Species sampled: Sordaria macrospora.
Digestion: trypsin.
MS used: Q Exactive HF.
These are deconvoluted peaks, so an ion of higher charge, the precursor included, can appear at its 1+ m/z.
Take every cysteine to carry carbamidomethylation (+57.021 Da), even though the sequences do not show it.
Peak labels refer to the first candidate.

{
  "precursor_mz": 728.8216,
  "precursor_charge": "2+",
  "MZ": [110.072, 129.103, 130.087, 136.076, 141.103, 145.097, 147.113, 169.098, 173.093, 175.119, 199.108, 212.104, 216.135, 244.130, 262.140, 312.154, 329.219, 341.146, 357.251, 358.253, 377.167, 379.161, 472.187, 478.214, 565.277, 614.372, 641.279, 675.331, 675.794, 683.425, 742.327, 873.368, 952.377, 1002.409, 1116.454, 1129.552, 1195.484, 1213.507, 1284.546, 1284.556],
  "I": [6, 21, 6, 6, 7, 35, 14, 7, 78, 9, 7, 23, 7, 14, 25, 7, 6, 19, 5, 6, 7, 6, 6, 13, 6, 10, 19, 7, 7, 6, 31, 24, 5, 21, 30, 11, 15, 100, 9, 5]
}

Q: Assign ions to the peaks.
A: y1 147.113; y2 262.140; y3 377.167; y4 478.214; y5 641.279; y6 742.327; y7 873.368; y8 1002.409; y9 1116.454; y10 1213.507; y11 1284.546; b2 173.093; b3 244.130; y1-H2O 129.103; y1-NH3 130.087; a2 145.097; a3 216.135; int AP-CO 141.103; int AP 169.098; int PN 212.104; int PNE 341.146; int PNEM 472.187; imm Y 136.076

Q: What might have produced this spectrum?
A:
#1 TAAPNEMTYTDDK, 99%

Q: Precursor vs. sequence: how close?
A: The calculated value is m/z 728.8167, and the resulting error is +6.8 ppm.

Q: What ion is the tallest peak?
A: You are looking at y10 at m/z 1213.507, which corresponds to the last 10 residues (PNEMTYTDDK), charge 1+.

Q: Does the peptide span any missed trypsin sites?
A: No, none.

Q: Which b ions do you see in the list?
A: b2 and b3.